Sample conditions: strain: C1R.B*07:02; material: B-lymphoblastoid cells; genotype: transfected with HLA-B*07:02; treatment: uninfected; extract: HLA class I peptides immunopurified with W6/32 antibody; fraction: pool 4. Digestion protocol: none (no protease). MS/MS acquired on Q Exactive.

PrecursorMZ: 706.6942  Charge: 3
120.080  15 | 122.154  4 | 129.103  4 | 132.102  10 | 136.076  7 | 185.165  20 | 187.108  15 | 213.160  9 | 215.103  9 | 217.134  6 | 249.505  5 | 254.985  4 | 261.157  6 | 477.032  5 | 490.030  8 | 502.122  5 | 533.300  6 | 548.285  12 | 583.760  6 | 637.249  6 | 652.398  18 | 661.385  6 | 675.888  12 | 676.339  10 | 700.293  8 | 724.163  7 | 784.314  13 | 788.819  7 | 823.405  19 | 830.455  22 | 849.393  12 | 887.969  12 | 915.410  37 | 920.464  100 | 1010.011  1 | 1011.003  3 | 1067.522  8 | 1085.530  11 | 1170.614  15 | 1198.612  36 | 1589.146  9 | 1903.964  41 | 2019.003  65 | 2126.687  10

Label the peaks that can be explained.
548.285 is y(4), 676.339 is y(5) +Q, 823.405 is y(6) +F, 920.464 is y(7) +P, 830.455 is y(15)^2, 887.969 is y(16)^2 +D, 1903.964 is y(17) +E, 2019.003 is y(18) +D, 1010.011 is y(18)^2, 215.103 is b(2) +VD, 1085.530 is b(11), 1198.612 is b(12) +I, 1067.522 is b(11)-H2O, 187.108 is a(2), 1170.614 is a(12), 120.080 is imm(F)

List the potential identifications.
VDEDGVVRGASIPFQFRPE
Confidence: near certain
Alternative assignments: -